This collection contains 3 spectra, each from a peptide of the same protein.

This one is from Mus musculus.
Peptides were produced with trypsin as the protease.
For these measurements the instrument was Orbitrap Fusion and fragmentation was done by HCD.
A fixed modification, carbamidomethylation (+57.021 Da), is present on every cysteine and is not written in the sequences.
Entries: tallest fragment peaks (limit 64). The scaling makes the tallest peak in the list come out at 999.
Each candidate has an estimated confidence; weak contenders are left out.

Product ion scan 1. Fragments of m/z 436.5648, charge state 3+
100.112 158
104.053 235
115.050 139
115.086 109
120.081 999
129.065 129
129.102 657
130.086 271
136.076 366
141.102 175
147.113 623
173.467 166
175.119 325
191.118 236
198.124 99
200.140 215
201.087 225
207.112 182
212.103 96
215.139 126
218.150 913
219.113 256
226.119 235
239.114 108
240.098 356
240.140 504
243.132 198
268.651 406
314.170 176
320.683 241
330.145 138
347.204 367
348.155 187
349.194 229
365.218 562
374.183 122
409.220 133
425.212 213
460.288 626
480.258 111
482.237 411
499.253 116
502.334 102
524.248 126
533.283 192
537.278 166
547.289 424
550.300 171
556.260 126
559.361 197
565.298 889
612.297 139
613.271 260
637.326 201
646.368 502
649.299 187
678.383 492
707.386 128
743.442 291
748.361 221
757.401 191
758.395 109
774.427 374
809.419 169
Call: QQK(+114.04)MLEAFAK - high, 99%
Fragment assignments:
100.112 158 ?
104.053 235 imm(M)
115.050 139 ?
115.086 109 ?
120.081 999 imm(F)
129.065 129 ?
129.102 657 y1-H2O
130.086 271 y1-NH3
136.076 366 ?
141.102 175 ?
147.113 623 y1
173.467 166 ?
175.119 325 ?
191.118 236 ?
198.124 99 ?
200.140 215 y2-H2O
201.087 225 ?
207.112 182 ?
212.103 96 ?
215.139 126 ?
218.150 913 y2
219.113 256 ?
226.119 235 ?
239.114 108 b2-H2O
240.098 356 b2-NH3
240.140 504 ?
243.132 198 ?
268.651 406 ?
314.170 176 internal-LEA
320.683 241 ?
330.145 138 internal-EAF-H2O
347.204 367 ?
348.155 187 internal-EAF
349.194 229 ?
365.218 562 y3
374.183 122 ?
409.220 133 ?
425.212 213 ?
460.288 626 ?
480.258 111 ?
482.237 411 b3-NH3
499.253 116 ?
502.334 102 ?
524.248 126 ?
533.283 192 ?
537.278 166 ?
547.289 424 y5-H2O
550.300 171 ?
556.260 126 ?
559.361 197 ?
565.298 889 y5
612.297 139 b4-H2O
613.271 260 b4-NH3
637.326 201 ?
646.368 502 ?
649.299 187 ?
678.383 492 y6
707.386 128 ?
743.442 291 ?
748.361 221 ?
757.401 191 ?
758.395 109 ?
774.427 374 ?
809.419 169 y7

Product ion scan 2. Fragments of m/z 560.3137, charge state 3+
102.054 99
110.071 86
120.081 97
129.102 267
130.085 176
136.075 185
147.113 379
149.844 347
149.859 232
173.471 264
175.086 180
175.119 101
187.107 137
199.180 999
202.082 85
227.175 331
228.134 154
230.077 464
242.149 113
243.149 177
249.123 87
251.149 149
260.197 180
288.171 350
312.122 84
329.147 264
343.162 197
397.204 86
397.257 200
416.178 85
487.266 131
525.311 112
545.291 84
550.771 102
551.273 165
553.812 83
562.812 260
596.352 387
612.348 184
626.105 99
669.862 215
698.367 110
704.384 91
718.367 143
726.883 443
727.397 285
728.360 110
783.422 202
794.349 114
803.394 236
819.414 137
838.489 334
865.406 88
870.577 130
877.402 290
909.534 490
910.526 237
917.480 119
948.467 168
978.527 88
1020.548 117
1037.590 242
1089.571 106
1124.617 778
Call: ILNDVSQAK(+114.04)AQHLK - high, 99%
Fragment assignments:
102.054 99 ?
110.071 86 imm(H)
120.081 97 ?
129.102 267 y1-H2O
130.085 176 y1-NH3
136.075 185 ?
147.113 379 y1
149.844 347 ?
149.859 232 ?
173.471 264 ?
175.086 180 ?
175.119 101 ?
187.107 137 internal-VS
199.180 999 a2
202.082 85 internal-ND-CO
227.175 331 b2
228.134 154 internal-LN
230.077 464 internal-ND
242.149 113 ?
243.149 177 ?
249.123 87 ?
251.149 149 internal-HL
260.197 180 y2
288.171 350 ?
312.122 84 ?
329.147 264 internal-NDV
343.162 197 internal-LND
397.204 86 ?
397.257 200 y3
416.178 85 internal-NDVS
487.266 131 ?
525.311 112 y4
545.291 84 ?
550.771 102 ?
551.273 165 ?
553.812 83 y9-H2O^2
562.812 260 y9^2
596.352 387 y5
612.348 184 y10^2
626.105 99 ?
669.862 215 y11^2
698.367 110 ?
704.384 91 ?
718.367 143 y12-NH3^2
726.883 443 y12^2
727.397 285 ?
728.360 110 ?
783.422 202 y13^2
794.349 114 ?
803.394 236 ?
819.414 137 ?
838.489 334 y6
865.406 88 ?
870.577 130 ?
877.402 290 ?
909.534 490 y7
910.526 237 ?
917.480 119 ?
948.467 168 ?
978.527 88 ?
1020.548 117 y8-NH3
1037.590 242 y8
1089.571 106 ?
1124.617 778 y9

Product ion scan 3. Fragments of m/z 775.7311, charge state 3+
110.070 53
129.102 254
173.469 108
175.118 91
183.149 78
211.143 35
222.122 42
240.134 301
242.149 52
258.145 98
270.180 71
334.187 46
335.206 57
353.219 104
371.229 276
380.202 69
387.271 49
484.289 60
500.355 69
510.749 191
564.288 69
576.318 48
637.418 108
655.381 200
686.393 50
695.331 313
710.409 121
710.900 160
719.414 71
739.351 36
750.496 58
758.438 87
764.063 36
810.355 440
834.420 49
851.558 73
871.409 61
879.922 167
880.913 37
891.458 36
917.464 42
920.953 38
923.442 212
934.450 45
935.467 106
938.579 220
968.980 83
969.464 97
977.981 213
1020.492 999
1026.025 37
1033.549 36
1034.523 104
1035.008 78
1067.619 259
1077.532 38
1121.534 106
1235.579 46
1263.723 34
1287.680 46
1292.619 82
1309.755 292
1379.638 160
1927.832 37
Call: EKLPVHK(+114.04)SGNTPLDMNQFR - high, 99%
Fragment assignments:
110.070 53 imm(H)
129.102 254 ?
173.469 108 ?
175.118 91 y1
183.149 78 internal-LP-CO
211.143 35 internal-LP
222.122 42 ?
240.134 301 b2-H2O
242.149 52 ?
258.145 98 b2
270.180 71 ?
334.187 46 internal-PVH
335.206 57 ?
353.219 104 b3-H2O
371.229 276 b3
380.202 69 internal-HK(+114.04)
387.271 49 ?
484.289 60 ?
500.355 69 ?
510.749 191 y8^2
564.288 69 y4
576.318 48 ?
637.418 108 ?
655.381 200 ?
686.393 50 b6-H2O
695.331 313 y5
710.409 121 ?
710.900 160 ?
719.414 71 ?
739.351 36 ?
750.496 58 ?
758.438 87 ?
764.063 36 ?
810.355 440 y6
834.420 49 ?
851.558 73 ?
871.409 61 y14-NH3^2
879.922 167 y14^2
880.913 37 ?
891.458 36 ?
917.464 42 ?
920.953 38 ?
923.442 212 y7
934.450 45 ?
935.467 106 ?
938.579 220 ?
968.980 83 y16-H2O^2
969.464 97 y16-NH3^2
977.981 213 y16^2
1020.492 999 y8
1026.025 37 ?
1033.549 36 ?
1034.523 104 y17^2
1035.008 78 ?
1067.619 259 ?
1077.532 38 ?
1121.534 106 y9
1235.579 46 y10
1263.723 34 ?
1287.680 46 b11-H2O
1292.619 82 ?
1309.755 292 ?
1379.638 160 y12
1927.832 37 ?

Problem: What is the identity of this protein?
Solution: Peroxisomal carnitine O-octanoyltransferase (Crot, Q9DC50).

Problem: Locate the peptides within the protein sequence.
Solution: EKLPVHKSGNTPLDMNQFR (142-160), ILNDVSQAKAQHLK (376-389), QQKMLEAFAK (480-489).

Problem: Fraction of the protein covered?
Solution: The peptides cover 43 of the 612 residues, i.e. 7%.